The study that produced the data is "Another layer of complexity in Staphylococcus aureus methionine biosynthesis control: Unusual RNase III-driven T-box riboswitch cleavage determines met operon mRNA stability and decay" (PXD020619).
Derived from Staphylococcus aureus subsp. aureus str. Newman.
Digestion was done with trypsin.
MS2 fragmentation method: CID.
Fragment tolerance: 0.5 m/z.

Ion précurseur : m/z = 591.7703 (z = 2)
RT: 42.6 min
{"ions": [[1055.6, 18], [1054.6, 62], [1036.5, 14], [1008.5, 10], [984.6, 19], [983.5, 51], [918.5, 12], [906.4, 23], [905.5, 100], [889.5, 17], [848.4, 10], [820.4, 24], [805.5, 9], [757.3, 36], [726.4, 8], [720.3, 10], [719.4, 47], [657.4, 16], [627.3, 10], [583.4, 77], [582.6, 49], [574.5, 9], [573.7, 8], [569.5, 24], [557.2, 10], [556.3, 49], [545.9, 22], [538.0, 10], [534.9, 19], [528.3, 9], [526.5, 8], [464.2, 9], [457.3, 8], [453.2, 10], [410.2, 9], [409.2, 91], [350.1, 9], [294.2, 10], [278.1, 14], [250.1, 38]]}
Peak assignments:
y3 +PHR 409.2
y4 +F 556.3
y5 +Y 719.4
y6 +E 848.4
y7 +G 905.5
y7^2 453.2
y8^2 +Y 534.9
b2 +[Carbamidomethyl]-GY 278.1
b4 +GE 464.2
b5 +Y 627.3
b8 +FPH 1008.5
y2-H2O 294.2
a2 250.1
precursor-H2O^2 582.6
y3 13C 410.2
y4 13C 557.2
y5 13C 720.3
y7 13C 906.4
Interpretation: [Carbamidomethyl]-GYGEYFPHR, favoured, 75%
Neutral mass: 1181.526 Da